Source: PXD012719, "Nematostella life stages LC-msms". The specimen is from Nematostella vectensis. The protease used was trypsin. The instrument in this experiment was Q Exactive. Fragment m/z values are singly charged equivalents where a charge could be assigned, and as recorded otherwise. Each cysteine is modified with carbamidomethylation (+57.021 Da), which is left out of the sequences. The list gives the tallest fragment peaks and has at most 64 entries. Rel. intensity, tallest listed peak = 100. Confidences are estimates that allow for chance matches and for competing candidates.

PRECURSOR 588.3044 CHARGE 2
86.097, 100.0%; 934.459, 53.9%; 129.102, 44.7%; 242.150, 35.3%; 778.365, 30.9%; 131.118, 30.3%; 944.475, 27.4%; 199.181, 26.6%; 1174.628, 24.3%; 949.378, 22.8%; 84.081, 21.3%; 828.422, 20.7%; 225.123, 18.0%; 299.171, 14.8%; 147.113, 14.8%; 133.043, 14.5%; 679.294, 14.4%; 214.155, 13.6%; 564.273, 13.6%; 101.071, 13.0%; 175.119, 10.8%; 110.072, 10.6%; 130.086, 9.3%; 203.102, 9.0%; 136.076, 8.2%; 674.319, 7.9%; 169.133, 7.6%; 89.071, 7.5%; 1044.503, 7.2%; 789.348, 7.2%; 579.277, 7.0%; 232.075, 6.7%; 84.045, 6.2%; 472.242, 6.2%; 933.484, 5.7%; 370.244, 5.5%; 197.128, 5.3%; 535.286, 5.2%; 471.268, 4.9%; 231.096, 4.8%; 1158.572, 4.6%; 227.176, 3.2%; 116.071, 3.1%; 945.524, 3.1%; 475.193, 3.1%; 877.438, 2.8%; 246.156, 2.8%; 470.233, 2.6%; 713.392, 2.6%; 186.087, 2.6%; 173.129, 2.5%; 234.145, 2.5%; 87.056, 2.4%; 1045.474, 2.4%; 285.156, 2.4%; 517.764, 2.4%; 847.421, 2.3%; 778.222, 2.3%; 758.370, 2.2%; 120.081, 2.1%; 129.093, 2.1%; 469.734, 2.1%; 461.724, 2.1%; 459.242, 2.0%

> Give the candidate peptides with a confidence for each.
LQGVVDSSSQR
Est. probability: 99%
Not ruled out: none close

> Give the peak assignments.
175.119 = y1, 564.273 = y5, 679.294 = y6, 778.365 = y7, 877.438 = y8, 934.459 = y9, 242.150 = b2, 299.171 = b3, 1044.503 = y10-H2O, 225.123 = b2-NH3, 214.155 = a2, 186.087 = QG internal, 285.156 = QGV internal, 84.045 = Imm-Q-NH3, 86.097 = Imm-L/I, 101.071 = Imm-Q